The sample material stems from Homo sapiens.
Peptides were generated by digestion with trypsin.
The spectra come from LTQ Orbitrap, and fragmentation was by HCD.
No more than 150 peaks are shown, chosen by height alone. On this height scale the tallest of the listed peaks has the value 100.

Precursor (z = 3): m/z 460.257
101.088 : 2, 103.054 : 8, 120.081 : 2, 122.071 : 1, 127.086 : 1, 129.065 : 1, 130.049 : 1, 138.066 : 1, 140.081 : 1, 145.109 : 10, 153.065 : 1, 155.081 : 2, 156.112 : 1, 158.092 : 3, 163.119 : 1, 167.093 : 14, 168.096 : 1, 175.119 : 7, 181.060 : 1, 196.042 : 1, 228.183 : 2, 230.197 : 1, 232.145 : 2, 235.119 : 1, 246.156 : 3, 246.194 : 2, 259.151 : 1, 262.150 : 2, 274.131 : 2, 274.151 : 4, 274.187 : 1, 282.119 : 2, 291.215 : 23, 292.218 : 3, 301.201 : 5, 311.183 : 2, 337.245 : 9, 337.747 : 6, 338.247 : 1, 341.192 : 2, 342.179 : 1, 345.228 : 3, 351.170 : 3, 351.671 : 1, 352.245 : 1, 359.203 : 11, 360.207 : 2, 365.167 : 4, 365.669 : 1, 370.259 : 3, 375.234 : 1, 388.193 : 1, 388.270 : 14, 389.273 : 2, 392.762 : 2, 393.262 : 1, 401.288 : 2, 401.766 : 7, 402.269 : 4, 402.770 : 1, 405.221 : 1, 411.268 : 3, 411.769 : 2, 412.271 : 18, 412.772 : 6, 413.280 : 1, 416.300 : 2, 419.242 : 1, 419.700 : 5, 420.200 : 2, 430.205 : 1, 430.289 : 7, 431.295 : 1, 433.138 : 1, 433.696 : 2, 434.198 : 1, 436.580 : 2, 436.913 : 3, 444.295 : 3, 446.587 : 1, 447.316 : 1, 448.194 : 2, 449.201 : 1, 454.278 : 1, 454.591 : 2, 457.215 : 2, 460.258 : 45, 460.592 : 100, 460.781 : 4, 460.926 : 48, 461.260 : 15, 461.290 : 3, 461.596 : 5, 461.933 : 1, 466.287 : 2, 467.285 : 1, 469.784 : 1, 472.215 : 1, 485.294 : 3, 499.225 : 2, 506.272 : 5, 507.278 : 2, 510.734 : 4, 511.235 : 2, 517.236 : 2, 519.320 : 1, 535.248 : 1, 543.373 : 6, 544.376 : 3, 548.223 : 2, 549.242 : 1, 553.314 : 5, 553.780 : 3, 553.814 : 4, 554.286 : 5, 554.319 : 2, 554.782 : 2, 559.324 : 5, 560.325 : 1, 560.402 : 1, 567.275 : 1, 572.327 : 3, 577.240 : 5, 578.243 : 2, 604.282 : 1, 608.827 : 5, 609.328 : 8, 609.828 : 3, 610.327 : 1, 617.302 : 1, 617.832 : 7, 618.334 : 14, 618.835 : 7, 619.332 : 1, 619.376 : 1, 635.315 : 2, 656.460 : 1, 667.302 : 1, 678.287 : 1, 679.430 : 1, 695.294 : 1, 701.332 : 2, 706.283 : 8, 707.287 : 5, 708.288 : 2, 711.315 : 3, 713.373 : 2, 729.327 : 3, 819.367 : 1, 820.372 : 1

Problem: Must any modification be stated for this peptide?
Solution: Yes, list an iTRAQ 4-plex tag on the N-terminus, propionamide on C2 and an iTRAQ 4-plex tag on K8.

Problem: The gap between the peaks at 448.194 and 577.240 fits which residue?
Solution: Taking the difference yields 129.046, in agreement with glutamate (E), residue mass 129.043.

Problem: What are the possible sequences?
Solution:
#1 [iTRAQ4plex]-EC[Propionamide]EEIIRK[iTRAQ4plex] (0.90)

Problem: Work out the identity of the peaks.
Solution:
cleaved tag	145.109
a1	246.156
b1	274.151
y1-NH3	274.187
y1	291.215
y1 iso1	292.218
y4++	337.245
y4++ iso1	337.747
y4++ iso2	338.247
y5-H2O++	392.762
y5-H2O++ iso1	393.262
y5++	401.766
y5++ iso1	402.269
y5++ iso2	402.770
y2-NH3	430.289
y2-NH3 iso1	431.295
internal C[Propionamide]EE	433.138
y2	447.316
b2	448.194
b2 iso1	449.201
prec+++	460.258
y6++	466.287
y3-NH3	543.373
y3-NH3 iso1	544.376
a3	549.242
y7++	553.314
y7++ iso1	553.814
y7++ iso2	554.319
y3	560.402
b3	577.240
b3 iso1	578.243
y4-NH3	656.460
a4	678.287
b4	706.283
b4 iso1	707.287
b4 iso2	708.288
b5	819.367
b5 iso1	820.372

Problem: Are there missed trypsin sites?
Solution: n = 1; after R7.

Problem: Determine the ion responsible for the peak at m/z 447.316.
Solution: m/z 447.316 corresponds to y2, i.e. the last 2 residues (RK), charge 1+.

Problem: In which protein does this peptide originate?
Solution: Fibrinogen beta chain (FGB, P02675), residues 240 to 247.